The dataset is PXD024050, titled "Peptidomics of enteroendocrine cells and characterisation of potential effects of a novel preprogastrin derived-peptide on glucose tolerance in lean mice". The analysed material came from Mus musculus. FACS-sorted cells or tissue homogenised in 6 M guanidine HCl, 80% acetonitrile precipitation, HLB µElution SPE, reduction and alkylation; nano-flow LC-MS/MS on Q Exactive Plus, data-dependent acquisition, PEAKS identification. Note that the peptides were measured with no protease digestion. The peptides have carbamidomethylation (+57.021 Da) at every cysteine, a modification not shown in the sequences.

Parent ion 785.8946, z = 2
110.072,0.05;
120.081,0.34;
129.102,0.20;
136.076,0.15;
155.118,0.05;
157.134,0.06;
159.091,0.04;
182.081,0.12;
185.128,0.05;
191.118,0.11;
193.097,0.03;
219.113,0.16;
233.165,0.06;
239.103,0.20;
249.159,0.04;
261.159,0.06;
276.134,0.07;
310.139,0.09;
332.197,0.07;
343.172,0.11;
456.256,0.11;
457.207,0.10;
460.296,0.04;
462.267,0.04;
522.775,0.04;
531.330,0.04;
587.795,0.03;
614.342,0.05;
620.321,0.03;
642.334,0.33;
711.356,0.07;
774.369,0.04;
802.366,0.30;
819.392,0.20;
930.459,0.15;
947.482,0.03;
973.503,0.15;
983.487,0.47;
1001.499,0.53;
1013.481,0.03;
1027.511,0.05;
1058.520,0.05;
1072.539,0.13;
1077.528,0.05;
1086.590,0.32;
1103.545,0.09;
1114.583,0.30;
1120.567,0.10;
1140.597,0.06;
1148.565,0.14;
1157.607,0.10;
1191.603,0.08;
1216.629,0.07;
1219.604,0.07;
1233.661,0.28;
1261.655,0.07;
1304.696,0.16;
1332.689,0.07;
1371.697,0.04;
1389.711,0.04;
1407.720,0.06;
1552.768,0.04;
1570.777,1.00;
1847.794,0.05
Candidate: (ac)-SGRLWCKAIFAGY (prob. 0.99)
Modified residues: acetylation on the N-terminus
Calculated mass: 1569.7762 Da
Precursor mass error: -1.0 ppm
Protein: Large ribosomal subunit protein eL33 (Rpl35a, O55142)
Protein positions: 2-14
Species: Mus musculus
Ion assignments: 120.081 is immonium F, 136.076 is immonium Y, 157.134 is int AI-28, 159.091 is immonium W, 182.081 is y1, 185.128 is int AI, 191.118 is int FA-28, 219.113 is int FA, 233.165 is int IF-28, 239.103 is y2, 261.159 is int IF, 276.134 is int FAG, 310.139 is y3, 332.197 is int AIF, 343.172 is b3, 456.256 is b4, 457.207 is y4, 614.342 is a5, 642.334 is b5, 774.369 is a6, 802.366 is b6, 930.459 is b7, 973.503 is a8, 983.487 is b8-18, 1001.499 is b8, 1086.590 is a9, 1114.583 is b9, 1233.661 is a10, 1261.655 is b10, 1304.696 is a11, 1332.689 is b11, 1371.697 is b12-18, 1389.711 is b12, 1570.777 is p